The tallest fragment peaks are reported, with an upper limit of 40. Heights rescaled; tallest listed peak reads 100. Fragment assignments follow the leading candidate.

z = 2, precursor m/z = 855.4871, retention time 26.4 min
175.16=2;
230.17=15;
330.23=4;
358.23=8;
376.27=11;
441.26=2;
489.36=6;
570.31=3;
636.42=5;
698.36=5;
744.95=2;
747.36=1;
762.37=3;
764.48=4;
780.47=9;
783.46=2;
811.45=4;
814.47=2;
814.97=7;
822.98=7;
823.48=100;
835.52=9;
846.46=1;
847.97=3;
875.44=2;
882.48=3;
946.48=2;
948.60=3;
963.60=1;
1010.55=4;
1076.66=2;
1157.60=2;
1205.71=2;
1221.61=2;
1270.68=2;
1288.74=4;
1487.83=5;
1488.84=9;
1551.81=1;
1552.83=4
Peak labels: y1 at 376.27 | y2 at 489.36 | y3 at 636.42 | y4 at 764.48 | y5 at 835.52 | y6 at 948.60 | y7 at 1076.66 | y8 at 1205.71 | b1 at 358.23 | b4 at 762.37 | b5 at 875.44 | b6 at 946.48 | b8 at 1221.61 | y9-CH4SO at 1288.74 | b2-CH4SO at 441.26 | b3-CH4SO at 570.31 | b4-CH4SO at 698.36 | b5-CH4SO at 811.45 | b6-CH4SO at 882.48 | b7-CH4SO at 1010.55 | b8-CH4SO at 1157.60 | a1 at 330.23 | parent-CH4SO++ at 823.48 | intact tag at 230.17
Ranked matches: {"[TMT6plex]-QM[Oxidation]EQIAQFLK[TMT6plex]": 0.99}
Mods: a TMT 6/10/11-plex tag on the N-terminus, oxidation on M2 and a TMT 6/10/11-plex tag on K10; Monoisotopic mass: 1708.9588 Da; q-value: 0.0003; Taxon: Gallus gallus; Measured neutral mass: 1708.960 Da

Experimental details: The sample is from Gallus gallus. Recorded for this sample: strain: specific-pathogen-free chicken; material: bursa of Fabricius; fraction: 5. Proteins were cut into peptides with trypsin. The mass spectrometer used was Q Exactive Plus, with HCD as the fragmentation method.